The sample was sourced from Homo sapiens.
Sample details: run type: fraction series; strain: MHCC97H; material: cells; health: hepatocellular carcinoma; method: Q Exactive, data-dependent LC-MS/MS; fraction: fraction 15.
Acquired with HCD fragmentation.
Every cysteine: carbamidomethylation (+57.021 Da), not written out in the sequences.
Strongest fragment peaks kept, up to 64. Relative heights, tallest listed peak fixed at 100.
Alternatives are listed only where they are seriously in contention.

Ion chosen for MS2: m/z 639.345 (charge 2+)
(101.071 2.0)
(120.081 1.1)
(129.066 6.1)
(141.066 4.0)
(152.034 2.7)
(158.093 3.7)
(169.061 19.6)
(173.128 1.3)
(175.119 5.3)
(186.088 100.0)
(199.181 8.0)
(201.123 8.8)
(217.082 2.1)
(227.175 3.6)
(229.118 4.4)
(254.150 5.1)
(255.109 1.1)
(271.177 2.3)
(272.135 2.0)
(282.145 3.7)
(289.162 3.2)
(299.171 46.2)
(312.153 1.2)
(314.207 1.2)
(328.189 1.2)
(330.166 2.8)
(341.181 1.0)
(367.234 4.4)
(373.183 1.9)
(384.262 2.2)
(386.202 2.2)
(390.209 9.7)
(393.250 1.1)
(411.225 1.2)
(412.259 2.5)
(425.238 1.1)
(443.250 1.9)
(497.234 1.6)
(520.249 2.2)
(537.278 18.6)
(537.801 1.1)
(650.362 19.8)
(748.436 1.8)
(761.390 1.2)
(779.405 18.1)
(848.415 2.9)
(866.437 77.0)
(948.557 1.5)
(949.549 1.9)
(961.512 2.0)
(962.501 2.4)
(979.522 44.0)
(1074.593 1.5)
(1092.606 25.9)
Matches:
  GQLLSELFTNR, probability 80%
  GQLISELFTNR, probability 20%
Mass alone cannot separate the I and L versions.
Precursor neutral mass: 1276.675 Da
Annotated peaks (first sequence):
101.071  Q immonium
120.081  F immonium
158.093  a2
169.061  b2-NH3
173.128  internal-LS-CO
175.119  y1
186.088  b2
199.181  internal-LL-CO
201.123  internal-LS
217.082  internal-SE
227.175  internal-LL
271.177  a3
272.135  y2-NH3
282.145  b3-NH3
289.162  y2
299.171  b3
312.153  internal-LSE-H2O
314.207  internal-LLS
330.166  internal-LSE
373.183  y3-NH3
384.262  a4
390.209  y3
412.259  b4
443.250  internal-LLSE
520.249  y4-NH3
537.278  y4
537.801  y9-H2O 2+
650.362  y5
761.390  y6-H2O
779.405  y6
866.437  y7
961.512  y8-H2O
962.501  y8-NH3
979.522  y8
1074.593  y9-H2O
1092.606  y9
Looks chimeric with: DIVTVANAVFVK (2+, m/z 638.37): b2 229.118, b3 328.189, y3 393.250, y7 748.436, y9 948.557